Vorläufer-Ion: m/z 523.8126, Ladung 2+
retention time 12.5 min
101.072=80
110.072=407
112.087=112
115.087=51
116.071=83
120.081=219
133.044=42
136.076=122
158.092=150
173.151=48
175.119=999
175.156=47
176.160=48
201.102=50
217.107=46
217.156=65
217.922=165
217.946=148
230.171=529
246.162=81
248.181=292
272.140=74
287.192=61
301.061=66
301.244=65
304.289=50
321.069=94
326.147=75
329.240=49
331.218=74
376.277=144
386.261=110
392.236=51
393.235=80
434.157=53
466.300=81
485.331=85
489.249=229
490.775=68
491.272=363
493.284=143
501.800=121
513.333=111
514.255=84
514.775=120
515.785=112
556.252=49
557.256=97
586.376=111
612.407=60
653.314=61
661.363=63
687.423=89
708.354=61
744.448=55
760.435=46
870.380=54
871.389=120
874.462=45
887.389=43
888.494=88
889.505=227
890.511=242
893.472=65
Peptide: [TMT6plex]-GVVTTGQR
ID confidence: 99%
Calculated mass: 1045.6083 Da | Share of listed intensity explained: 31% | Bond coverage: 7 of 7 | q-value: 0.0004 | Order not fixed by the main ion series: none
Peak assignments:
imm Q	101.072
imm R-NH3	112.087
y1-NH3+	158.092
y1+	175.119
whole tag	230.171
b1+	287.192
b2+	386.261
b3+	485.331
b4+	586.376
y6+	661.363
b5+	687.423
b6+	744.448
y7+	760.435

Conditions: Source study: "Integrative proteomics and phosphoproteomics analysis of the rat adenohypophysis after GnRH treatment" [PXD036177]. Species of origin: Rattus norvegicus. Conditions of this sample: material: adenohypophysis; multiplexed conditions: negative control and GnRH (gonadorelin) treated. The peptides come from proteins digested with trypsin. Mass spectrometer: Q Exactive HF. Fragmentation method: HCD.